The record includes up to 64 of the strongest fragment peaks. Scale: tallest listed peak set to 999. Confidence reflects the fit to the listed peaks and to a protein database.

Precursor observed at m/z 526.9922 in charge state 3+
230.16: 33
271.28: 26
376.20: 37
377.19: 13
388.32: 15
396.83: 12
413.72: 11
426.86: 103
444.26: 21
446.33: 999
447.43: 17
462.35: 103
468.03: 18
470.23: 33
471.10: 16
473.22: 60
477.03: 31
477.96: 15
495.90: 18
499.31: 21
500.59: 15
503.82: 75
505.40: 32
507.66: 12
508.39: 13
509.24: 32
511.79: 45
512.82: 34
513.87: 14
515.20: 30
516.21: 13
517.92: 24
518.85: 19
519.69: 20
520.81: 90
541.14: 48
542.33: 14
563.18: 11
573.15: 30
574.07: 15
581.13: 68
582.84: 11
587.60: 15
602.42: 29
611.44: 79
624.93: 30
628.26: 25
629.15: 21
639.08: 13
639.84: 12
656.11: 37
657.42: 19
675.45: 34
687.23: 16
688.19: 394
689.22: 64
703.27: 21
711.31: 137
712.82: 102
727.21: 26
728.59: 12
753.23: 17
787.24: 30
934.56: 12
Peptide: [+229.1629]-TLEDVFLRK[+229.1629] [99%]
Modified residues: a TMT 6/10/11-plex tag on the N-terminus and a TMT 6/10/11-plex tag on K9
Theoretical neutral mass: 1577.9547 Da
Cleavages seen: 5 of 8
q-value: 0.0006
From protein: Small ribosomal subunit protein uS3m (Mrps24, Q9CQV5)
Organism: Mus musculus
Order taken from the database: V5-R8
Peak annotations: 376.20 -> y(1) | 446.33 -> y(5)²⁺ | 503.82 -> y(6)²⁺ | 624.93 -> y(8)²⁺ | 444.26 -> b(2) | 688.19 -> b(4) | 602.42 -> b(8)²⁺ | 377.19 -> y(1)+i | 689.22 -> b(4)+i

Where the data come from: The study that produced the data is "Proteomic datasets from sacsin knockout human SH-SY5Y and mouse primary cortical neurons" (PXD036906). Sample species: Mus musculus. Cleaved with trypsin. Fragment ions were generated by CID. Fragment masses are of low resolution, good to about 0.5 m/z.